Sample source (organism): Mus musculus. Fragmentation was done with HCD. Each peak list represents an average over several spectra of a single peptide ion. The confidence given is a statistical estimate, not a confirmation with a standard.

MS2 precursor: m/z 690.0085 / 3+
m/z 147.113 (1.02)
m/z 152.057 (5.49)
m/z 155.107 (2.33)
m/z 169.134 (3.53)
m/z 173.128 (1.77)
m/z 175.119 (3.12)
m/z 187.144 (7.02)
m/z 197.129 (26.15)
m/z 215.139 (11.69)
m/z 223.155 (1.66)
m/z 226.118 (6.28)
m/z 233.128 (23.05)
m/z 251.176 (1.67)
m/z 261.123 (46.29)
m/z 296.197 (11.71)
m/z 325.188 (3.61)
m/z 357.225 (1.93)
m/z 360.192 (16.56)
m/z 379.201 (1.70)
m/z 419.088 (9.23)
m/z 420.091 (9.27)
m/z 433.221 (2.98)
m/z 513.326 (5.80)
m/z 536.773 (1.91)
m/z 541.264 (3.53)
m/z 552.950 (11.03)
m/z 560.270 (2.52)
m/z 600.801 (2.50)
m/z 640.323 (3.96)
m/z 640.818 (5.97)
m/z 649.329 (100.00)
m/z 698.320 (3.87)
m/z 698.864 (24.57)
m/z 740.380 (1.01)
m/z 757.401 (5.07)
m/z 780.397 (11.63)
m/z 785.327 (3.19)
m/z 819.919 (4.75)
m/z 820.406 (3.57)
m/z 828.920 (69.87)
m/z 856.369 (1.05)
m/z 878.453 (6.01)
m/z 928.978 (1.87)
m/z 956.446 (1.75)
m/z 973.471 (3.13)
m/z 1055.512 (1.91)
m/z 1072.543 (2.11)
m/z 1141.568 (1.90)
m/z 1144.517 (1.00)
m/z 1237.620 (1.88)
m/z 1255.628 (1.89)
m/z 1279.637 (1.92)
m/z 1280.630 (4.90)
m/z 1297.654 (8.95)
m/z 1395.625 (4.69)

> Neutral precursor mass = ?
Neutral mass: 2067.004 Da; formula: (m/z − 1.00728) × 3.

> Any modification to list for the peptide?
Modified: yes (phosphorylation on S16).

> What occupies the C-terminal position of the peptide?
The residue is arginine (R).

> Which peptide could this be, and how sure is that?
LTVPYVPQVTDEDRLS[Phospho]R (confidence 99%)

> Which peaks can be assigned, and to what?
y(1)+ 175.119; y(11)+ 1395.625; y(11)++ 698.320; b(2)+ 215.139; y(3)-H3PO4+ 357.225; y(4)-H3PO4+ 513.326; y(6)-H3PO4+ 757.401; y(6)-H3PO4++ 379.201; y(8)-H3PO4+ 973.471; y(9)-H3PO4+ 1072.543; y(9)-H3PO4++ 536.773; y(10)-H3PO4++ 600.801; y(11)-H3PO4+ 1297.654; y(11)-H3PO4++ 649.329; y(12)-H3PO4++ 698.864; y(13)-H3PO4++ 780.397; y(13)-H2O++ 820.406; y(14)-H3PO4++ 828.920; y(15)-H3PO4++ 878.453; y(16)-H3PO4++ 928.978; b(2)-H2O+ 197.129; b(3)-H2O+ 296.197; a(2)+ 187.144; PQ internal 226.118; PY-CO internal 233.128; PY internal 261.123; VPQ internal 325.188; VPY internal 360.192; PQVTD internal 541.264

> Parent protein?
Protein EFR3 homolog A (Efr3a, Q8BG67), residues 677 to 693.

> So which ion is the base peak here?
What appears at m/z 649.329 is y(11)-H3PO4++, namely the last 11 residues (PQVTDEDRLSR), charge 2+ after loss of phosphoric acid.